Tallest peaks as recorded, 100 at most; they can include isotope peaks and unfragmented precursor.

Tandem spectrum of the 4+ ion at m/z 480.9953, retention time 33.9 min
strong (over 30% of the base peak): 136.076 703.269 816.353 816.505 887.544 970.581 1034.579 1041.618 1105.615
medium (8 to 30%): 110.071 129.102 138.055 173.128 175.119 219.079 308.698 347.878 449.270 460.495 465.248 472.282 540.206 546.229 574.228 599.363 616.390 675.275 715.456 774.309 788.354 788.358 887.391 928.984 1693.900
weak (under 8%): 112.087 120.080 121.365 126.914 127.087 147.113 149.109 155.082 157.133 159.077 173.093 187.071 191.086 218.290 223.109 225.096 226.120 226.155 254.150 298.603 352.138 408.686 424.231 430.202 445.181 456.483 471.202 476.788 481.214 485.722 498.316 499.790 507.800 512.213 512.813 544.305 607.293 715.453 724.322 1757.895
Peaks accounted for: y8+ at 887.544, b5+ at 703.269, y9-CH4SO+ at 970.581, y10-CH4SO+ at 1041.618, Imm-Y at 136.076, y9+ at 1034.579, b6+ at 816.353, y7+ at 816.505, y10+ at 1105.615, y1+ at 175.119, a6+ at 788.358, b7+ at 887.391, a5+ at 675.275, y5-NH3+ at 599.363, y5++ at 308.698, Imm-H at 110.071, internal AM(ox) at 219.079, y6+ at 715.456, b4+ at 574.228, a4+ at 546.229, y5+ at 616.390, y4-NH3+ at 498.316, internal AT-H2O at 155.082, internal AT at 173.093, b5++ at 352.138, internal AM(ox)-CO at 191.086, Imm-R-NH3 at 112.087, y10-H2O++ at 544.305, b3+ at 445.181
Leading candidate: (cam)-YSHEEIAM(ox)ATVTALRR
How sure: tentative, 55%
Not ruled out: YSH(cam)EEIAM(ox)ATVTALRR (speculative, 15%); something else (speculative, 30%)
The fragments leave the site open.

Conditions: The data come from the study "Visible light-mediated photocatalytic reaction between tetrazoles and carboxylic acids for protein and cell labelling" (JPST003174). Sample conditions: material: aldolase protein. The sample was digested using trypsin. Fragmentation was done with HCD.